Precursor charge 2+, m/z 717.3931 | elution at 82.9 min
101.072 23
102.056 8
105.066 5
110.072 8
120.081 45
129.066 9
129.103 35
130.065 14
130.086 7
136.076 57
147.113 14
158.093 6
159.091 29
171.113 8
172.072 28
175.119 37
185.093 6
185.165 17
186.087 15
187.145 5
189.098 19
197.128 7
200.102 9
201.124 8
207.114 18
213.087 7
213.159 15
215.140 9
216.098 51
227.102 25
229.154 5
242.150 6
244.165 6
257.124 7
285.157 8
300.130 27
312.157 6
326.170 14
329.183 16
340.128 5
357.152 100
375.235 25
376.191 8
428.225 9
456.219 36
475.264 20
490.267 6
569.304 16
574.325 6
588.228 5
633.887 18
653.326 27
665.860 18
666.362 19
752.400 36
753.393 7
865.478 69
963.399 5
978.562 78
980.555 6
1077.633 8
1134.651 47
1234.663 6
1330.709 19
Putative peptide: [Carbamyl]-GAQGVILVYDVTR
Certainty: near certain, 99%
Competing matches: none in contention
Mods: carbamylation on the N-terminus | Monoisotopic mass: 1432.7674 Da | Error: +2.9 ppm | Share of listed intensity explained: 58% | Cleavages seen: 10 of 12 | From protein: Ras-related protein Rab-18 (RAB18, Q9NP72) | Organism: Homo sapiens | Neutral mass: 1432.772 Da
Assigned peaks:
mz,ion
101.072,imm(Q)
136.076,imm(Y)
158.093,y1-NH3
172.072,b2
175.119,y1
185.165,int. VI-CO
186.087,int. QG
200.102,int. AQ
201.124,int. VT
213.159,int. VI
257.124,int. AQG
285.157,int. QGV
300.130,b3
340.128,b4-NH3
357.152,b4
375.235,y3
428.225,a5
456.219,b5
490.267,y4
569.304,b6
653.326,y5
752.400,y6
865.478,y7
978.562,y8
1077.633,y9
1134.651,y10

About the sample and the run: Material from Homo sapiens was analysed. Sample details: material: liver tissue; method: LC-MS/MS, Q Exactive HF. The proteins were cleaved with trypsin. Fragment ions were generated by HCD.